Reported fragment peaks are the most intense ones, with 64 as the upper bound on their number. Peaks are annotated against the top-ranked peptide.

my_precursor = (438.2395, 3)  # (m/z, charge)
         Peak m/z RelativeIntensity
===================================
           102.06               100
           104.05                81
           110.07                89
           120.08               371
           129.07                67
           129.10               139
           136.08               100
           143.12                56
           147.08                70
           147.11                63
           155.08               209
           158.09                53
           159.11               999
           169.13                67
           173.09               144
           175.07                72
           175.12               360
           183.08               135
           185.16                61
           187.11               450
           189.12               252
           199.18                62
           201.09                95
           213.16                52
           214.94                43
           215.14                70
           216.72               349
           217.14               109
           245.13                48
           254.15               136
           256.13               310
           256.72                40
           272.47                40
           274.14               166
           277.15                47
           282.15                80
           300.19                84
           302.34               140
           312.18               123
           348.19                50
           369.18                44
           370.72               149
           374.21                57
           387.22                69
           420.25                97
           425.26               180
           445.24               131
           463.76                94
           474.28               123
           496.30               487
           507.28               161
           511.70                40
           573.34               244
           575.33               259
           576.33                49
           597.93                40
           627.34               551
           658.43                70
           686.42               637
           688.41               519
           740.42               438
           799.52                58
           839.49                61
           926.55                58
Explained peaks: {"102.06": "a1", "104.05": "imm M", "110.07": "imm H", "158.09": "y1-17", "173.09": "a2", "175.12": "y1", "183.08": "b2-18", "201.09": "b2", "256.13": "internal VSS-18", "274.14": "internal VSS", "282.15": "b3-18", "300.19": "internal SVL", "312.18": "y2", "369.18": "b4-18", "370.72": "y6^2", "387.22": "internal SSVL", "420.25": "y7^2", "425.26": "y3", "463.76": "y8^2", "496.30": "y4", "507.28": "y9^2", "627.34": "y5", "740.42": "y6", "839.49": "y7"}
Peptide: EAVSSVLMALHR, probability 0.99
Chemical formula: C56H97N17O17S | Monoisotopic mass: 1311.6969 Da | Precursor mass error: -0.2 ppm | Intensity explained: 39% | Backbone bonds with an ion: 10 of 11 | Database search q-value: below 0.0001 | Observed mass: 1311.697 Da | Order taken from the database: E1-A2

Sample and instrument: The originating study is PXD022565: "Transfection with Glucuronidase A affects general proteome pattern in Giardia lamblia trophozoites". In terms of species, the sample is from Giardia duodenalis assemblage B. Recorded for this sample: strain: WBC6; material: trophozoites; genotype: wild type (untransfected); medium: modified TYI-S-33. Proteins were cut into peptides with trypsin. Tandem mass spectra were obtained on Q Exactive HF by means of HCD fragmentation.